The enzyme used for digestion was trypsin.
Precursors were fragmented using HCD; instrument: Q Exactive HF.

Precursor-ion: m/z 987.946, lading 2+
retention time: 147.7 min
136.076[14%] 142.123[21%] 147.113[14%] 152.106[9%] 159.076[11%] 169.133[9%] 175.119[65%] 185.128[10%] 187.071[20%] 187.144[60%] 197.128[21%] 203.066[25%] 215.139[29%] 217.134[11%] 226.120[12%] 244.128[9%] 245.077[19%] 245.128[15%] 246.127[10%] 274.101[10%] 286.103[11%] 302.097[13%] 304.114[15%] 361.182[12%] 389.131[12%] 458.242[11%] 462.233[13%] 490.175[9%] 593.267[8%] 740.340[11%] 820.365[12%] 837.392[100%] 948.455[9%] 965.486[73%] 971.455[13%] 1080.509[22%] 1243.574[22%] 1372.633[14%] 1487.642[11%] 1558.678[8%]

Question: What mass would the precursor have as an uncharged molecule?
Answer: Multiplying (m/z − 1.00728) by 2 gives a neutral mass of 1973.877 Da.

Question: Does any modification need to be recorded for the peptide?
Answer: No, none to report.

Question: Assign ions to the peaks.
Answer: y1 175.12 | y3 361.18 | y4 462.23 | y5 593.27 | y6 740.34 | y7 837.39 | y8 965.49 | y9 1080.51 | y10 1243.57 | y11 1372.63 | y12 1487.64 | y13 1558.68 | b2 215.14 | y7-NH3 820.37 | y8-NH3 948.46 | b2-H2O 197.13 | a2 187.14 | internal TG 159.08 | internal DA 187.07 | internal SD 203.07 | internal PF-CO 217.13 | internal DK 244.13 | internal DE 245.08 | internal PF 245.13 | internal SDA 274.10 | internal TSD-H2O 286.10 | internal DAD 302.10 | internal TSD 304.11 | internal SDAD 389.13 | imm(Y) 136.08

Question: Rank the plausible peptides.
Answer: LTSDADEYDKPFMTGER
P(correct): 99%
Competing matches: none

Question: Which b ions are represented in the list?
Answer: b2.

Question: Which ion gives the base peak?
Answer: m/z 837.392 is y7: the last 7 residues (PFMTGER), charge 1+.

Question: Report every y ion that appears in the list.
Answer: y1, y3, y4, y5, y6, y7, y8, y9, y10, y11, y12 and y13.